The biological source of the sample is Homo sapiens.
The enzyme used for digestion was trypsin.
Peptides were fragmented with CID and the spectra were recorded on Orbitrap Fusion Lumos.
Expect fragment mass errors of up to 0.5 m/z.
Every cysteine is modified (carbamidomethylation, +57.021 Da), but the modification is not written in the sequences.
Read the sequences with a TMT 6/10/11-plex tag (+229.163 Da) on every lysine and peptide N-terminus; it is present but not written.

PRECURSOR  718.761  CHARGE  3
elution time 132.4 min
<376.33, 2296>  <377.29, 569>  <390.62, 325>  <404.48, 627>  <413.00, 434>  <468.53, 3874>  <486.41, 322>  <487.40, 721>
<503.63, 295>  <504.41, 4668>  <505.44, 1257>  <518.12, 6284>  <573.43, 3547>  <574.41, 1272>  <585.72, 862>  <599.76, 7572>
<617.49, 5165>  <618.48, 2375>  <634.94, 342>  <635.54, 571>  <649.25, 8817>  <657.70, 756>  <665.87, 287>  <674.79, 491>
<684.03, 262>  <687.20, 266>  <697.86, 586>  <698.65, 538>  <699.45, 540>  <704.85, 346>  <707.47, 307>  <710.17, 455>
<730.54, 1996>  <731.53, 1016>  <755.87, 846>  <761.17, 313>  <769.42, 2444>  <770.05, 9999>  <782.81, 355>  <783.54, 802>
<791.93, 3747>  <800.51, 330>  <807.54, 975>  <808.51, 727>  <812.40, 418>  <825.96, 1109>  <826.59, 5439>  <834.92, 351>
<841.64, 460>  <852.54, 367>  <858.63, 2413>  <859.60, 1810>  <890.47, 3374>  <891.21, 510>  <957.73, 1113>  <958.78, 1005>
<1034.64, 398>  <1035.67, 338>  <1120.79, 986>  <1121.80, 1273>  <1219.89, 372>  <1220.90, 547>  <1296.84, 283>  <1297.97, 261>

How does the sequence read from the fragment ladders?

The precursor at m/z 718.761 with charge 3+ has a neutral mass of 2153.261 Da.

The y ladder begins at 19.018 (water plus a proton) and is read from the C-terminus:
y1 376.33: +357.31 = K(+229.16)
y2 504.41: +128.08 = Q
y3 617.49: +113.08 = L/I
y4 730.54: +113.05 = L/I
y5 858.63: +128.09 = Q
y6 957.73: +99.10 = V
y7 1120.79: +163.06 = Y
y8 1219.89: +99.10 = V
Between the last y ion and the whole peptide (MH+): 934.38 = a gap, not read here

b ladder as read from the N-terminus, with a proton (1.007) as the base:
b(n) 573.43: +572.42 = a gap, not read here
b(n) 807.54: +234.11 = a gap that could be A + Y, or F + S, or H + P, or M(+15.99) + S
b(n) 1034.64: +227.10 = a gap that could be A + R, or L/I + N, or Q + V
b(n) 1296.84: +262.20 = a gap that could be D + F, or D + M(+15.99), or M + M, or V + Y

Joining the ladders at b 807.54 and y 1219.89: 127.85 = Q

These singly charged ions give only part of the sequence: [572.42][234.11]QVYVQLLQK. Read L as L or I.

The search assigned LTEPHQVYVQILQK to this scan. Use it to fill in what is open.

(+229.16)-LTE accounts for the 572.42 gap (calc. 572.337).
PH accounts for the 234.11 gap (calc. 234.112).
The peptide's calculated mass is 2153.261 Da.

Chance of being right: 99%
Assignments:
| m/z | ion |
|---|---|
| 376.33 | y1 |
| 377.29 | y1 M+1 |
| 404.48 | b5++ |
| 468.53 | b6++ |
| 486.41 | y2-H2O |
| 487.40 | y2-NH3 |
| 504.41 | y2 |
| 505.44 | y2 M+1 |
| 518.12 | b7++ |
| 573.43 | b3 |
| 574.41 | b3 M+1 |
| 599.76 | b8++ |
| 617.49 | y3 |
| 618.48 | y3 M+1 |
| 649.25 | b9++ |
| 730.54 | y4 |
| 731.53 | y4 M+1 |
| 769.42 | b11++ |
| 791.93 | y11++ |
| 807.54 | b5 |
| 825.96 | b12++ |
| 841.64 | y5-NH3 |
| 858.63 | y5 |
| 890.47 | b13++ |
| 957.73 | y6 |
| 1034.64 | b7 |
| 1120.79 | y7 |
| 1219.89 | y8 |
| 1296.84 | b9 |
| 1297.97 | b9 M+1 |